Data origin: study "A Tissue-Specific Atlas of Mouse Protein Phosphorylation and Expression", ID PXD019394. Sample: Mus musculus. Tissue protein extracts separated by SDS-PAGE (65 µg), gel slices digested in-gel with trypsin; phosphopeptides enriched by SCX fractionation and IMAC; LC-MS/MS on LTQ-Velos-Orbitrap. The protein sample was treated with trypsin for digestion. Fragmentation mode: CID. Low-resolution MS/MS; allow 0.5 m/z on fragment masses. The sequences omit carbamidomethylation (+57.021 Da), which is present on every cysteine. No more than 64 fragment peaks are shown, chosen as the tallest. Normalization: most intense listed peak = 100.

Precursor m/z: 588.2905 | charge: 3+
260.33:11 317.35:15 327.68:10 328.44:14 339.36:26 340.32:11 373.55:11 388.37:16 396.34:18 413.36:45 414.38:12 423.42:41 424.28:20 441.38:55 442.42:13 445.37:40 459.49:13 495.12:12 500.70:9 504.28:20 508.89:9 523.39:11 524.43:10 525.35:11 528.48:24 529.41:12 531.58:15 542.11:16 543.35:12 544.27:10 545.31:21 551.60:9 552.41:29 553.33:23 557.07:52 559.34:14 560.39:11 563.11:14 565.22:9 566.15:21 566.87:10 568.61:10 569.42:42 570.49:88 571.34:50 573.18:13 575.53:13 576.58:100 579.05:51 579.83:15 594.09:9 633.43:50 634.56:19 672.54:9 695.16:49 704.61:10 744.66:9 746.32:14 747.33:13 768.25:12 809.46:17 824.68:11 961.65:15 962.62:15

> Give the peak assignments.
y2: 260.33
y5++: 317.35
y4: 504.28
b10-H2O++: 557.07
b5: 559.34
y5: 633.43
y5 iso1: 634.56
b12++: 695.16
y6: 746.32

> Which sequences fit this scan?
EQVTTLEDTLEEDIK
Confidence: secure

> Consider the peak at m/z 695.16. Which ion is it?
Peak at m/z 695.16, assigned b12++: the first 12 residues (EQVTTLEDTLEE), charge 2+.

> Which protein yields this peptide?
Nesprin-1 (Syne1, Q6ZWR6), residues 1423 to 1437.